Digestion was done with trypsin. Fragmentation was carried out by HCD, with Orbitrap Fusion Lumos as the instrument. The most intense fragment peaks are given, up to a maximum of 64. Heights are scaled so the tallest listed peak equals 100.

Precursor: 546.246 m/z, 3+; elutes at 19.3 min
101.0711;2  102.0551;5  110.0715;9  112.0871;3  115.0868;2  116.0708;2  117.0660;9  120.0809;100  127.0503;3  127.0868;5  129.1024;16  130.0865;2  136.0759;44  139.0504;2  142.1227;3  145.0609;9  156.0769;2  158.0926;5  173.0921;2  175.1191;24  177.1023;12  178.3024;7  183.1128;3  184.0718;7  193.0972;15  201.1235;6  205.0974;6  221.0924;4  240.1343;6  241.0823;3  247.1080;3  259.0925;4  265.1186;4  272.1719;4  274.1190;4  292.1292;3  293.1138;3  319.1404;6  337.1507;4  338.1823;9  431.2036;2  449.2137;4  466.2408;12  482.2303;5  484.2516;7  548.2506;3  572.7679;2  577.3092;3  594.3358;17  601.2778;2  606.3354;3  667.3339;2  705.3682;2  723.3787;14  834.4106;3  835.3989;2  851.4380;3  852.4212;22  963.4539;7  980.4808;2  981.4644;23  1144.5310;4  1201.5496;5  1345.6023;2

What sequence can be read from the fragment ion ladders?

The precursor at m/z 546.246 with charge 3+ has a neutral mass of 1635.716 Da.

y series, reading in from the C-terminus, initial value water plus a proton (19.018):
y1 175.1191: +156.1013 = R
y2 338.1823: +163.0632 = Y
y3 466.2408: +128.0585 = Q
y4 594.3358: +128.0950 = K
y5 723.3787: +129.0429 = tentatively E
y6 852.4212: +129.0425 = E
y7 981.4644: +129.0432 = E
y8 1144.5310: +163.0666 = Y
y9 1201.5496: +57.0186 = G
y11 1345.6023: +144.0527 = maybe G + S; order not shown
Last y ion to whole peptide (MH+): 291.12 = maybe Q + Y; order not shown

b ions in order from the N-terminus, measured from a proton (1.007):
b2 145.0609: +144.0536 = maybe G + S; order not shown
b3 292.1292: +147.0683 = F

Partial sequence: {144.0536}F{144.0527}GYEE{129.0429}KQYR.

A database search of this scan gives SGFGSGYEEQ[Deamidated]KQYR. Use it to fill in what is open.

144.0536 Da is SG, whose residues add up to 144.053.
144.0527 Da is GS, whose residues add up to 144.053.
129.0429 Da is Q[Deamidated], whose residues add up to 129.043.
Peptide mass: 1635.717 Da (calculated).

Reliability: 0.99
Annotated peaks:
175.1191 y(1)
338.1823 y(2)
466.2408 y(3)
594.3358 y(4)
723.3787 y(5)
852.4212 y(6)
981.4644 y(7)
1144.5310 y(8)
572.7679 y(8) 2+
1201.5496 y(9)
601.2778 y(9) 2+
1345.6023 y(11)
145.0609 b(2)
292.1292 b(3)
158.0926 y(1)-NH3
449.2137 y(3)-NH3
577.3092 y(4)-NH3
834.4106 y(6)-H2O
835.3989 y(6)-NH3
963.4539 y(7)-H2O
482.2303 y(7)-H2O 2+
127.0503 b(2)-H2O
274.1190 b(3)-H2O
117.0660 a(2)
177.1023 internal GF-CO
193.0972 internal GY-CO
205.0974 internal GF
221.0924 internal GY
241.0823 internal EE-H2O
259.0925 internal EE
265.1186 internal YE-CO
293.1138 internal YE
101.0711 Q immonium
102.0551 E immonium
112.0871 R-NH3 immonium
120.0809 F immonium
136.0759 Y immonium